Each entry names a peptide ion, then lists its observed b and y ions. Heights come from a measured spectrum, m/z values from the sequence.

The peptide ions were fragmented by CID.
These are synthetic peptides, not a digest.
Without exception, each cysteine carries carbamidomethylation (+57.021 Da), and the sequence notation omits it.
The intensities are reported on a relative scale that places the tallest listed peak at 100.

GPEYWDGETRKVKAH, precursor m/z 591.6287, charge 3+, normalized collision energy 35
<peaks>
1489.755, 0.1 <y12>
1418.670, 0.1 <b12>
1319.601, 0.1 <b11>
1191.506, 0.1 <b10>
1140.612, 0.1 <y10>
1035.405, 0.1 <b9>
1025.585, 0.7 <y9>
968.564, 0.2 <y8>
934.358, 1.1 <b8>
858.429, 0.1 <y14++>
839.521, 0.7 <y7>
809.902, 60.0 <y13++>
805.315, 0.3 <b7>
773.886, 1.3 <b13++>
748.294, 7.4 <b6>
745.381, 100.0 <y12++>
738.473, 1.0 <y6>
709.839, 0.7 <b12++>
663.849, 87.5 <y11++>
660.304, 0.8 <b11++>
633.267, 4.2 <b5>
596.257, 0.6 <b10++>
582.372, 2.2 <y5>
570.810, 14.5 <y10++>
513.296, 25.4 <y9++>
484.785, 1.2 <y8++>
454.277, 1.3 <y4>
447.187, 4.7 <b4>
420.264, 8.8 <y7++>
369.740, 0.5 <y6++>
355.209, 1.2 <y3>
291.690, 0.1 <y5++>
284.124, 10.4 <b3>
227.114, 2.7 <y2>
178.108, 0.1 <y3++>
</peaks>

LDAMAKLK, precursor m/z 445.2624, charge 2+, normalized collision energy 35
<peaks>
776.433, 25.8 <y7>
743.412, 11.8 <b7>
661.407, 100.0 <y6>
630.328, 3.3 <b6>
590.369, 29.3 <y5>
502.233, 3.1 <b5>
459.329, 33.1 <y4>
431.196, 3.4 <b4>
388.720, 23.2 <y7++>
388.292, 23.2 <y3>
372.210, 0.3 <b7++>
331.207, 52.1 <y6++>
315.668, 0.2 <b6++>
300.155, 17.3 <b3>
295.688, 1.2 <y5++>
260.197, 5.3 <y2>
230.168, 3.7 <y4++>
229.118, 45.7 <b2>
147.113, 3.3 <y1>
</peaks>

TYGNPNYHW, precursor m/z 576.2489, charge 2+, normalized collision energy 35
<peaks>
1050.443, 0.7 <y8>
947.401, 4.6 <b8>
887.379, 100.0 <y7>
830.358, 11.4 <y6>
810.342, 1.5 <b7>
716.315, 81.0 <y5>
647.278, 1.3 <b6>
619.262, 3.0 <y4>
533.235, 1.6 <b5>
525.725, 9.9 <y8++>
505.219, 3.9 <y3>
474.204, 4.5 <b8++>
444.193, 1.4 <y7++>
436.183, 28.1 <b4>
415.683, 1.2 <y6++>
358.661, 5.5 <y5++>
342.156, 5.3 <y2>
322.140, 6.3 <b3>
310.135, 0.1 <y4++>
265.118, 29.7 <b2>
205.097, 3.1 <y1>
</peaks>

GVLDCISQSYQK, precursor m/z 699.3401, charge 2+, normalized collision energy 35
<peaks>
1251.567, 21.4 <b11>
1241.583, 6.8 <y10>
1128.499, 41.8 <y9>
1123.509, 7.4 <b10>
1013.472, 30.5 <y8>
960.445, 13.1 <b9>
873.413, 32.4 <b8>
853.441, 26.4 <y7>
745.355, 11.6 <b7>
740.357, 100.0 <y6>
670.829, 5.0 <y11++>
658.323, 47.1 <b6>
653.325, 24.2 <y5>
621.295, 73.2 <y10++>
564.753, 6.2 <y9++>
545.239, 12.4 <b5>
525.267, 64.3 <y4>
507.240, 6.0 <y8++>
438.235, 18.9 <y3>
427.224, 0.3 <y7++>
385.208, 7.3 <b4>
275.171, 5.5 <y2>
270.181, 4.8 <b3>
</peaks>

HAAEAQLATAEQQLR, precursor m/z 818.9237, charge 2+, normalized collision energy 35
<peaks>
1499.781, 10.3 <y14>
1462.729, 14.6 <b14>
1428.744, 74.4 <y13>
1357.707, 40.2 <y12>
1349.644, 1.2 <b13>
1228.664, 49.0 <y11>
1221.586, 3.9 <b12>
1157.627, 36.7 <y10>
1093.527, 28.6 <b11>
1029.569, 54.1 <y9>
964.485, 22.7 <b10>
916.485, 100.0 <y8>
893.448, 26.2 <b9>
845.448, 71.2 <y7>
792.400, 56.6 <b8>
750.394, 8.0 <y14++>
744.400, 54.6 <y6>
721.363, 77.3 <b7>
679.357, 1.7 <y12++>
675.326, 11.6 <b13++>
673.363, 47.8 <y5>
614.836, 2.4 <y11++>
608.279, 40.4 <b6>
547.267, 7.3 <b11++>
544.320, 32.1 <y4>
480.220, 17.7 <b5>
447.227, 6.0 <b9++>
423.227, 4.1 <y7++>
416.262, 13.3 <y3>
409.183, 23.3 <b4>
361.185, 5.4 <b7++>
288.203, 5.7 <y2>
280.140, 5.8 <b3>
</peaks>

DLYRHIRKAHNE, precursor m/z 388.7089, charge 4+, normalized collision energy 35
<peaks>
954.527, 0.1 <b7>
867.480, 0.1 <y7>
754.395, 0.1 <y6>
685.342, 0.2 <b5>
645.863, 2.3 <b10++>
598.294, 0.7 <y5>
580.823, 0.2 <y9++>
577.333, 0.2 <b9++>
548.283, 0.6 <b4>
541.815, 0.2 <b8++>
502.773, 4.0 <y8++>
479.600, 7.3 <y11+++>
441.906, 100.0 <y10+++>
434.243, 3.9 <y7++>
430.911, 50.4 <b10+++>
399.716, 0.7 <b6++>
399.162, 3.3 <y3>
392.182, 0.1 <b3>
387.551, 0.1 <y9+++>
377.701, 19.7 <y6++>
343.174, 2.0 <b5++>
335.518, 1.5 <y8+++>
318.847, 0.6 <b7+++>
299.651, 0.2 <y5++>
289.831, 0.1 <y7+++>
274.645, 0.8 <b4++>
266.813, 0.1 <b6+++>
262.103, 2.9 <y2>
252.137, 0.1 <y6+++>
229.119, 4.2 <b5+++>
229.118, 4.2 <b2>
200.103, 0.2 <y5+++>
200.085, 0.2 <y3++>
148.060, 3.0 <y1>
</peaks>

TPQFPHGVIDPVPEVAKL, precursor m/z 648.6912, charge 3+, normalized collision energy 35
<peaks>
1613.832, 0.1 <b15>
1470.832, 0.3 <y14>
1385.721, 0.1 <b13>
1373.779, 0.2 <y13>
1288.668, 14.3 <b12>
1236.720, 2.0 <y12>
1189.600, 1.6 <b11>
1179.698, 1.0 <y11>
1092.547, 23.2 <b10>
1080.630, 15.2 <y10>
977.520, 10.8 <b9>
967.546, 34.6 <y9>
922.009, 4.2 <y17++>
906.986, 9.5 <b17++>
873.483, 17.1 <y16++>
864.436, 27.3 <b8>
852.519, 93.8 <y8>
842.938, 34.6 <b16++>
809.454, 17.4 <y15++>
807.420, 14.8 <b15++>
765.368, 4.3 <b7>
757.886, 7.5 <b14++>
755.466, 6.4 <y7>
735.919, 12.6 <y14++>
708.346, 11.0 <b6>
693.364, 3.9 <b13++>
687.393, 9.8 <y13++>
656.398, 77.0 <y6>
595.304, 21.6 <b11++>
590.353, 5.9 <y11++>
571.287, 10.0 <b5>
559.345, 6.5 <y5>
546.777, 100.0 <b10++>
540.819, 2.8 <y10++>
489.264, 25.5 <b9++>
484.277, 4.4 <y9++>
474.235, 5.5 <b4>
432.722, 45.4 <b8++>
430.302, 9.4 <y4>
426.763, 28.2 <y8++>
383.188, 18.0 <b7++>
378.237, 1.3 <y7++>
354.677, 4.7 <b6++>
331.234, 4.6 <y3>
328.703, 24.8 <y6++>
327.166, 2.9 <b3>
280.176, 0.7 <y5++>
260.197, 6.0 <y2>
215.655, 0.4 <y4++>
199.108, 3.1 <b2>
</peaks>

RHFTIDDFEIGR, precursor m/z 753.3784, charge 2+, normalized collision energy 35
<peaks>
1349.648, 19.6 <y11>
1331.638, 7.0 <b11>
1274.616, 4.3 <b10>
1212.589, 12.5 <y10>
1161.532, 27.0 <b9>
1065.521, 8.4 <y9>
1032.490, 5.4 <b8>
964.473, 3.2 <y8>
885.421, 90.1 <b7>
851.389, 7.0 <y7>
770.394, 59.4 <b6>
736.362, 85.6 <y6>
675.328, 11.4 <y11++>
666.323, 5.0 <b11++>
655.367, 6.1 <b5>
621.336, 100.0 <y5>
581.270, 5.9 <b9++>
542.283, 3.4 <b4>
533.264, 0.4 <y9++>
516.749, 3.5 <b8++>
482.740, 1.0 <y8++>
474.267, 4.6 <y4>
443.214, 3.7 <b7++>
441.236, 3.4 <b3>
426.198, 1.0 <y7++>
345.224, 23.7 <y3>
294.167, 1.5 <b2>
232.140, 0.8 <y2>
</peaks>

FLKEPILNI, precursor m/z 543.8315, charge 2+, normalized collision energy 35
<peaks>
955.561, 12.9 <b8>
939.587, 5.5 <y8>
841.518, 72.4 <b7>
826.503, 80.1 <y7>
728.434, 34.2 <b6>
698.408, 12.8 <y6>
615.350, 1.7 <b5>
569.366, 16.9 <y5>
518.297, 16.3 <b4>
478.284, 100.0 <b8++>
472.313, 1.9 <y4>
470.297, 12.6 <y8++>
421.263, 10.5 <b7++>
389.255, 5.9 <b3>
364.721, 0.4 <b6++>
359.229, 17.1 <y3>
308.179, 0.1 <b5++>
261.160, 23.3 <b2>
246.145, 29.1 <y2>
</peaks>

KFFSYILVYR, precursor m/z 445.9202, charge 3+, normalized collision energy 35
<peaks>
998.571, 0.3 <b8>
913.514, 0.1 <y7>
899.503, 9.2 <b7>
826.482, 0.1 <y6>
786.419, 53.8 <b6>
673.334, 66.7 <b5>
663.419, 4.9 <y5>
604.329, 1.8 <y9++>
581.321, 3.1 <b9++>
550.335, 95.7 <y4>
530.795, 1.0 <y8++>
510.271, 2.7 <b4>
499.789, 35.4 <b8++>
457.261, 0.3 <y7++>
450.255, 1.7 <b7++>
437.251, 100.0 <y3>
423.239, 7.5 <b3>
413.745, 1.8 <y6++>
393.713, 54.3 <b6++>
338.182, 43.3 <y2>
332.213, 15.1 <y5++>
275.671, 47.0 <y4++>
255.639, 0.6 <b4++>
219.129, 9.1 <y3++>
212.123, 0.1 <b3++>
175.119, 2.1 <y1>
169.595, 0.1 <y2++>
</peaks>

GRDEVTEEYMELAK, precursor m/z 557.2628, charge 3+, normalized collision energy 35
<peaks>
1341.624, 0.1 <y11>
1339.547, 0.3 <b11>
1210.505, 0.1 <b10>
1113.513, 1.5 <y9>
1079.464, 2.8 <b9>
1012.466, 9.9 <y8>
916.401, 17.7 <b8>
883.423, 47.9 <y7>
806.880, 1.1 <y13++>
787.358, 19.4 <b7>
762.338, 88.8 <b13++>
754.380, 97.2 <y6>
726.819, 49.7 <b12++>
671.316, 11.5 <y11++>
670.277, 25.3 <b11++>
658.315, 28.1 <b6>
606.794, 8.2 <y10++>
605.756, 29.7 <b10++>
591.317, 86.0 <y5>
557.268, 0.1 <b5>
557.260, 0.1 <y9++>
540.236, 100.0 <b9++>
506.736, 23.4 <y8++>
460.277, 38.8 <y4>
458.704, 98.9 <b8++>
442.215, 12.2 <y7++>
394.183, 26.5 <b7++>
377.694, 27.6 <y6++>
331.234, 31.8 <y3>
329.661, 16.2 <b6++>
296.162, 3.1 <y5++>
279.138, 2.5 <b5++>
218.150, 25.1 <y2>
214.130, 1.4 <b2>
166.121, 0.2 <y3++>
165.082, 0.1 <b3++>
</peaks>

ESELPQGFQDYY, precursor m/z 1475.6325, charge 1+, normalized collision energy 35
<peaks>
1346.590, 0.4 <y11>
1294.559, 25.1 <b11>
1259.558, 3.9 <y10>
1131.495, 4.6 <b10>
1130.515, 15.5 <y9>
1017.431, 100.0 <y8>
1016.468, 7.9 <b9>
920.378, 0.8 <y7>
888.410, 5.8 <b8>
792.320, 1.3 <y6>
741.341, 1.2 <b7>
735.298, 0.7 <y5>
684.320, 1.5 <b6>
588.230, 1.0 <y4>
556.261, 0.1 <b5>
460.171, 0.1 <y3>
459.209, 0.2 <b4>
</peaks>

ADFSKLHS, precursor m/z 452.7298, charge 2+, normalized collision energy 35
<peaks>
833.415, 2.0 <y7>
799.410, 1.7 <b7>
718.388, 23.4 <y6>
662.351, 5.7 <b6>
571.320, 33.6 <y5>
549.267, 2.1 <b5>
484.288, 9.9 <y4>
421.172, 7.2 <b4>
417.211, 29.9 <y7++>
400.208, 61.1 <b7++>
359.698, 100.0 <y6++>
356.193, 6.4 <y3>
334.140, 4.8 <b3>
286.164, 0.8 <y5++>
275.137, 0.1 <b5++>
243.109, 4.6 <y2>
242.648, 0.2 <y4++>
187.071, 9.2 <b2>
</peaks>

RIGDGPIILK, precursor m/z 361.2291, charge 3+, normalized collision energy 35
<peaks>
822.483, 1.0 <b8>
709.399, 1.4 <b7>
640.439, 0.7 <y6>
596.315, 0.6 <b6>
583.418, 1.9 <y5>
499.262, 9.6 <b5>
486.365, 33.1 <y4>
468.287, 19.9 <b9++>
463.289, 5.6 <y9++>
442.241, 16.0 <b4>
411.745, 14.7 <b8++>
378.237, 0.9 <y7++>
373.281, 70.1 <y3>
355.203, 100.0 <b7++>
327.214, 11.5 <b3>
320.723, 12.6 <y6++>
298.661, 13.7 <b6++>
292.213, 12.1 <y5++>
270.192, 8.5 <b2>
260.197, 15.3 <y2>
250.135, 4.3 <b5++>
221.624, 1.2 <b4++>
187.144, 8.8 <y3++>
164.111, 0.4 <b3++>
147.113, 32.0 <y1>
135.600, 4.0 <b2++>
</peaks>